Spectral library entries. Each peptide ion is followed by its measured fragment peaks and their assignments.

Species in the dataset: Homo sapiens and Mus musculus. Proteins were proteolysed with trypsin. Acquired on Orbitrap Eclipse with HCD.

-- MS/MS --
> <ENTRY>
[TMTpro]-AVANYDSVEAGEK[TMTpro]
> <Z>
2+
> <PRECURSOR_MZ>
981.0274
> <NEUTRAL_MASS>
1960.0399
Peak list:
Peak: 136.076 / 4 = immonium Y
Peak: 147.113 / 3
Peak: 171.113 / 2 = int VA
Peak: 178.166 / 2
Peak: 179.170 / 6
Peak: 181.472 / 7
Peak: 181.479 / 33
Peak: 186.087 / 3 = int AN
Peak: 230.170 / 13
Peak: 232.177 / 6
Peak: 233.180 / 20
Peak: 248.193 / 3
Peak: 250.118 / 3 = int NY-CO
Peak: 278.113 / 4 = int NY
Peak: 279.097 / 2 = int YD
Peak: 284.124 / 3
Peak: 285.156 / 4 = int VAN
Peak: 290.184 / 3
Peak: 304.211 / 2
Peak: 304.230 / 3
Peak: 305.214 / 29 = tag ion
Peak: 333.177 / 2
Peak: 348.119 / 2
Peak: 348.257 / 36 = a1+
Peak: 375.248 / 5
Peak: 376.252 / 100 = b1+
Peak: 388.288 / 5
Peak: 393.141 / 3 = int NYD
Peak: 404.214 / 3
Peak: 447.325 / 14 = a2+
Peak: 451.320 / 23 = y1+
Peak: 474.316 / 3
Peak: 475.320 / 59 = b2+
Peak: 476.248 / 3
Peak: 518.362 / 3 = a3+
Peak: 546.357 / 28 = b3+
Peak: 547.286 / 3
Peak: 580.363 / 7 = y2+
Peak: 615.241 / 2
Peak: 632.405 / 6 = a4+
Peak: 637.384 / 19 = y3+
Peak: 660.400 / 26 = b4+
Peak: 661.385 / 3
Peak: 708.421 / 21 = y4+
Peak: 795.468 / 6 = a5+
Peak: 819.454 / 4 = y5-H2O+
Peak: 823.463 / 8 = b5+
Peak: 837.462 / 10 = y5+
Peak: 921.462 / 4 = b6-NH3+
Peak: 936.531 / 4 = y6+
Peak: 938.489 / 25 = b6+
Peak: 997.526 / 4 = a7+
Peak: 1007.510 / 7 = b7-H2O+
Peak: 1023.563 / 10 = y7+
Peak: 1025.521 / 16 = b7+
Peak: 1096.593 / 4 = a8+
Peak: 1106.578 / 4 = b8-H2O+
Peak: 1124.590 / 7 = b8+
Peak: 1138.588 / 3 = y8+
Peak: 1253.631 / 9 = b9+
Peak: 1301.651 / 2 = y9+
Peak: 1324.665 / 2 = b10+
Peak: 1486.728 / 2 = y11+
Peak: 1800.897 / 2
Match confidence: 99%

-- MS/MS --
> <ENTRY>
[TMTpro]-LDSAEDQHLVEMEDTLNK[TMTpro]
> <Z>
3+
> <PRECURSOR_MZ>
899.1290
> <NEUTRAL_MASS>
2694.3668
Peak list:
Peak: 181.475 / 23
Peak: 181.482 / 3
Peak: 213.160 / 3 = int LV
Peak: 220.119 / 3
Peak: 221.103 / 9
Peak: 223.155 / 7 = int HL-CO
Peak: 227.066 / 5 = int ED-H2O
Peak: 230.170 / 10
Peak: 233.180 / 6
Peak: 244.093 / 5 = int DQ
Peak: 245.077 / 4 = int ED
Peak: 248.114 / 3
Peak: 249.098 / 8
Peak: 251.150 / 8 = int HL
Peak: 266.125 / 5 = int QH
Peak: 305.215 / 21 = tag ion
Peak: 323.225 / 4
Peak: 332.208 / 4
Peak: 337.196 / 3
Peak: 342.203 / 3 = int LVE
Peak: 362.182 / 3
Peak: 379.209 / 5 = int QHL
Peak: 381.152 / 4 = int DQH
Peak: 388.288 / 12
Peak: 390.304 / 6 = a1+
Peak: 410.722 / 5
Peak: 418.299 / 14 = b1+
Peak: 451.320 / 27 = y1+
Peak: 533.326 / 29 = b2+
Peak: 565.363 / 25 = y2+
Peak: 577.791 / 4
Peak: 578.286 / 5
Peak: 578.799 / 8
Peak: 586.797 / 17
Peak: 591.790 / 6 = b8-H2O++
Peak: 600.795 / 37 = b8++
Peak: 602.347 / 5 = b3-H2O+
Peak: 620.358 / 21 = b3+
Peak: 643.339 / 6
Peak: 657.337 / 13 = b9++
Peak: 663.400 / 7 = a4+
Peak: 673.385 / 4 = b4-H2O+
Peak: 678.447 / 8 = y3+
Peak: 691.395 / 32 = b4+
Peak: 706.871 / 6 = b10++
Peak: 771.392 / 4 = b11++
Peak: 779.495 / 12 = y4+
Peak: 792.443 / 3 = a5+
Peak: 820.437 / 26 = b5+
Peak: 837.465 / 3
Peak: 894.522 / 6 = y5+
Peak: 917.452 / 4 = b6-H2O+
Peak: 934.469 / 3
Peak: 935.464 / 72 = b6+
Peak: 952.490 / 17
Peak: 1023.564 / 5 = y6+
Peak: 1035.528 / 18 = a7+
Peak: 1045.512 / 4 = b7-H2O+
Peak: 1062.519 / 3
Peak: 1063.522 / 100 = b7+
Peak: 1154.604 / 5 = y7+
Peak: 1200.582 / 5 = b8+
Peak: 1283.646 / 6 = y8+
Peak: 1382.715 / 4 = y9+
Match confidence: 99%

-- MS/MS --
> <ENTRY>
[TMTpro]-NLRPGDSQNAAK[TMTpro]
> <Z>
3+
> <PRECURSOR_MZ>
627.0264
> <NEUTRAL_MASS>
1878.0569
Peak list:
Peak: 149.590 / 19
Peak: 149.596 / 20
Peak: 149.600 / 21
Peak: 149.605 / 52
Peak: 149.610 / 55
Peak: 149.615 / 24
Peak: 149.620 / 22
Peak: 149.625 / 20
Peak: 181.478 / 74
Peak: 230.170 / 40
Peak: 232.177 / 19
Peak: 233.180 / 28
Peak: 270.108 / 13 = int PGD
Peak: 305.214 / 48 = tag ion
Peak: 375.249 / 14
Peak: 376.251 / 22
Peak: 388.287 / 19
Peak: 419.257 / 28 = b1+
Peak: 450.317 / 16
Peak: 451.320 / 100 = y1+
Peak: 479.275 / 40 = b6++
Peak: 522.357 / 34 = y2+
Peak: 576.331 / 14
Peak: 593.394 / 17 = y3+
Peak: 643.842 / 22 = b9++
Peak: 671.416 / 57 = b3-NH3+
Peak: 679.361 / 18 = b10++
Peak: 688.443 / 14 = b3+
Peak: 704.370 / 25
Peak: 705.373 / 32
Peak: 796.407 / 21
Peak: 797.408 / 24
Peak: 800.419 / 21
Peak: 802.426 / 31
Peak: 803.428 / 32
Peak: 859.468 / 14
Peak: 859.967 / 36
Peak: 861.974 / 36
Peak: 862.977 / 46
Peak: 922.526 / 17 = y6+
Peak: 957.543 / 41 = b6+
Peak: 1092.599 / 30
Peak: 1093.610 / 72
Peak: 1096.621 / 48
Peak: 1098.624 / 36
Peak: 1329.719 / 15 = y10-H2O+
Peak: 1330.718 / 15 = y10-H2O+ isotope
Peak: 1400.753 / 16
Peak: 1401.756 / 20
Peak: 1539.780 / 16
Peak: 1540.769 / 18
Peak: 1551.800 / 16
Peak: 1552.803 / 21
Peak: 1556.788 / 33
Peak: 1557.792 / 63
Peak: 1559.790 / 48
Peak: 1561.794 / 19
Peak: 1563.812 / 18
Peak: 1564.813 / 23
Peak: 1565.814 / 34
Peak: 1566.816 / 40
Peak: 1568.825 / 49
Peak: 1569.828 / 62
Peak: 1571.825 / 41
Match confidence: 99%

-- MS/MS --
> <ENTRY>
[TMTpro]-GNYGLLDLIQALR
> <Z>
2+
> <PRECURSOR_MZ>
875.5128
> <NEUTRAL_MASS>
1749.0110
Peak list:
Peak: 120.081 / 18
Peak: 136.075 / 16 = immonium Y
Peak: 158.092 / 10 = y1-NH3+
Peak: 169.097 / 6
Peak: 175.119 / 55 = y1+
Peak: 181.472 / 23
Peak: 181.479 / 84
Peak: 199.180 / 7
Peak: 200.103 / 6
Peak: 201.123 / 5
Peak: 229.118 / 6
Peak: 230.170 / 16
Peak: 233.180 / 8
Peak: 242.150 / 6
Peak: 271.176 / 7 = y2-NH3+
Peak: 288.203 / 5 = y2+
Peak: 305.214 / 16 = tag ion
Peak: 313.187 / 8 = int IQA
Peak: 335.135 / 5 = int NYG
Peak: 342.202 / 12 = int LLD
Peak: 355.234 / 8 = int LIQ
Peak: 359.240 / 6 = y3+
Peak: 362.236 / 7 = b1+
Peak: 390.304 / 5
Peak: 399.224 / 8 = int GLLD
Peak: 418.299 / 10
Peak: 426.271 / 6 = int LIQA
Peak: 451.320 / 12
Peak: 476.278 / 15 = b2+
Peak: 487.298 / 8 = y4+
Peak: 531.383 / 6
Peak: 600.383 / 6 = y5+
Peak: 611.347 / 9 = a3+
Peak: 639.342 / 7 = b3+
Peak: 696.363 / 20 = b4+
Peak: 713.466 / 100 = y6+
Peak: 781.451 / 5 = a5+
Peak: 809.447 / 21 = b5+
Peak: 828.491 / 7 = y7+
Peak: 877.419 / 6
Peak: 882.441 / 7
Peak: 942.580 / 6
Peak: 974.513 / 7
Peak: 1037.558 / 29 = b7+
Peak: 1111.681 / 7 = y10+
Peak: 1112.685 / 14
Peak: 1150.643 / 5 = b8+
Peak: 1151.643 / 8
Peak: 1275.753 / 8
Peak: 1372.761 / 7
Peak: 1389.789 / 7
Peak: 1446.807 / 8
Peak: 1518.848 / 5
Peak: 1521.856 / 10
Peak: 1572.855 / 13
Peak: 1575.870 / 6
Peak: 1576.871 / 9
Peak: 1577.874 / 12
Peak: 1578.876 / 15
Peak: 1588.885 / 6
Peak: 1589.883 / 60
Peak: 1593.894 / 35
Peak: 1594.897 / 55
Peak: 1595.900 / 68
Match confidence: 99%

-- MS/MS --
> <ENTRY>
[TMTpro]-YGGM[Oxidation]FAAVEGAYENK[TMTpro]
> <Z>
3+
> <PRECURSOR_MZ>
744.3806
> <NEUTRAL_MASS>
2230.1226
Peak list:
Peak: 120.081 / 64 = immonium F
Peak: 136.075 / 29 = immonium Y
Peak: 143.118 / 6 = int AV-CO
Peak: 171.113 / 5 = int AV
Peak: 175.119 / 5
Peak: 181.478 / 22
Peak: 191.118 / 5 = int FA-CO
Peak: 219.113 / 11 = int FA
Peak: 229.118 / 5 = int VE
Peak: 230.170 / 9
Peak: 233.180 / 6
Peak: 265.118 / 5 = int YE-CO
Peak: 277.118 / 5
Peak: 286.140 / 6 = int VEG
Peak: 293.113 / 4 = int YE
Peak: 305.214 / 19 = tag ion
Peak: 365.182 / 48
Peak: 388.288 / 12
Peak: 391.224 / 5
Peak: 392.719 / 5
Peak: 406.262 / 8
Peak: 419.258 / 20
Peak: 424.718 / 9
Peak: 438.716 / 36
Peak: 451.320 / 33 = y1+
Peak: 468.278 / 9 = b1+
Peak: 474.234 / 30
Peak: 504.347 / 9
Peak: 505.331 / 23
Peak: 509.753 / 8
Peak: 518.326 / 10
Peak: 525.300 / 7 = b2+
Peak: 532.342 / 24
Peak: 548.338 / 4 = y2-NH3+
Peak: 565.363 / 33 = y2+
Peak: 582.321 / 42 = b3+
Peak: 598.389 / 9
Peak: 603.416 / 6
Peak: 617.431 / 6
Peak: 631.411 / 10
Peak: 637.363 / 5
Peak: 645.426 / 29
Peak: 652.399 / 18
Peak: 665.359 / 8 = b4-CH4SO+
Peak: 676.395 / 6 = y3-H2O+
Peak: 694.406 / 21 = y3+
Peak: 709.273 / 7
Peak: 713.415 / 9
Peak: 729.356 / 100 = b4+
Peak: 781.442 / 30
Peak: 812.427 / 9 = b5-CH4SO+
Peak: 822.357 / 8
Peak: 852.478 / 31
Peak: 857.469 / 14 = y4+
Peak: 876.424 / 23 = b5+
Peak: 883.463 / 11 = b6-CH4SO+
Peak: 883.522 / 6
Peak: 947.462 / 20 = b6+
Peak: 954.501 / 11 = b7-CH4SO+
Peak: 965.563 / 8
Peak: 985.527 / 10 = y6+
Peak: 1018.499 / 32 = b7+
Peak: 1067.530 / 10
Peak: 1114.570 / 6 = y7+
Match confidence: 99%